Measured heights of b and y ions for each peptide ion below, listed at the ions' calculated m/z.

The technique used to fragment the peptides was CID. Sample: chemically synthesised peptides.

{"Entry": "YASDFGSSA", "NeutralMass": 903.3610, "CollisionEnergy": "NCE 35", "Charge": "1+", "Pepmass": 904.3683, "productMz": [437.167, 468.209, 583.236, 584.235, 641.257, 670.268, 728.289, 741.305, 815.321], "RelativeIntensity": [6, 25, 12, 49, 32, 37, 76, 2, 100], "label": ["b4+", "y5+", "y6+", "b5+", "b6+", "y7+", "b7+", "y8+", "b8+"]}

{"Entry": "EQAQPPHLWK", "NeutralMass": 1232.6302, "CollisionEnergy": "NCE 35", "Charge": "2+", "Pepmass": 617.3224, "productMz": [258.108, 329.146, 333.192, 446.276, 457.204, 488.772, 544.270, 552.801, 554.257, 583.335, 680.388, 777.441, 788.369, 901.453, 905.499, 976.536, 1087.532], "RelativeIntensity": [3, 2, 4, 4, 6, 2, 2, 1, 2, 2, 4, 100, 2, 4, 5, 12, 4], "label": ["b2+", "b3+", "y2+", "y3+", "b4+", "y8++", "b9++", "y9++", "b5+", "y4+", "y5+", "y6+", "b7+", "b8+", "y7+", "y8+", "b9+"]}

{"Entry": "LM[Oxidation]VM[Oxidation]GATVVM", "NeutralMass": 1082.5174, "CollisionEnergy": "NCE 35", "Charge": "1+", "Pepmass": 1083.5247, "productMz": [360.195, 507.231, 577.301, 635.289, 724.337, 736.337, 823.405, 835.405, 934.474], "RelativeIntensity": [1, 10, 1, 18, 7, 12, 11, 100, 84], "label": ["b3+", "b4+", "y6+", "b6+", "y7+", "b7+", "y8+", "b8+", "b9+"]}

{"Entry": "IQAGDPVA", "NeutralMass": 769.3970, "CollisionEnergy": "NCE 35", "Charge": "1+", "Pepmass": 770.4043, "productMz": [242.150, 286.176, 313.187, 401.203, 458.225, 485.235, 529.262, 582.288, 657.320, 681.357], "RelativeIntensity": [8, 13, 3, 3, 3, 60, 30, 1, 2, 100], "label": ["b2+", "y3+", "b3+", "y4+", "y5+", "b5+", "y6+", "b6+", "y7+", "b7+"]}